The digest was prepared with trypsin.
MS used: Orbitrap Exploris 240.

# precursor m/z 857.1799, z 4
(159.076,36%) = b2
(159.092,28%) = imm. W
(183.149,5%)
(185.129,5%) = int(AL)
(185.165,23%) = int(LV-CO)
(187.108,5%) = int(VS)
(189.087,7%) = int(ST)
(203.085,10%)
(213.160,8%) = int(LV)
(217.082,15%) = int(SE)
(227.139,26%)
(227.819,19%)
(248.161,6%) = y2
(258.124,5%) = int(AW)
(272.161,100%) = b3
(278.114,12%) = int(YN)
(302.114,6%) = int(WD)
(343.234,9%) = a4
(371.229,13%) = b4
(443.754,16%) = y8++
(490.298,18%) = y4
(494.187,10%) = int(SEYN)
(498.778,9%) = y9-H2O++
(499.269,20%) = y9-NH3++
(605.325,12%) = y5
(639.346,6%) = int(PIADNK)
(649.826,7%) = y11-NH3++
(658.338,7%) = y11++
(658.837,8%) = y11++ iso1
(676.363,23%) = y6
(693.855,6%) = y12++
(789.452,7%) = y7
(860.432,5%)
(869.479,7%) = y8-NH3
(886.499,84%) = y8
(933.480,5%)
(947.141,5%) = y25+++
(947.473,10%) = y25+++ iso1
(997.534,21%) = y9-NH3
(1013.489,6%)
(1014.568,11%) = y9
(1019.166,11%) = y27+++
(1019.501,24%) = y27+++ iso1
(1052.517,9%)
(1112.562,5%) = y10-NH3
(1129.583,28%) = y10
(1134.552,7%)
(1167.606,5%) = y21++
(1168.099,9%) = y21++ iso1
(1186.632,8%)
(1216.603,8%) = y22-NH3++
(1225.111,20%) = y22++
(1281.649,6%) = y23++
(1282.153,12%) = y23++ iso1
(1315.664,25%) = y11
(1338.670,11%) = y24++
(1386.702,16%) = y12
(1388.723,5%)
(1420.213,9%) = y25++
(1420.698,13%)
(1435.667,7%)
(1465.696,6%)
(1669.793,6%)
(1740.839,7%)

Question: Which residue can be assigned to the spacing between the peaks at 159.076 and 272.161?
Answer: The spacing of 113.085 matches leucine or isoleucine (L/I), whose residue mass is 113.084.

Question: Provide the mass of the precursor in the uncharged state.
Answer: 3424.690 Da [(m/z − 1.00728) × 4].

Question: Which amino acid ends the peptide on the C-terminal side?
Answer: Lysine, symbol K.

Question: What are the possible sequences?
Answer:
1) SALVSEYNIDASRLSTQGFAWDQPIADNKTK - near certain

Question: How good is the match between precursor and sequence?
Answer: Referenced to the computed m/z of 857.1798, the error is +0.2 ppm.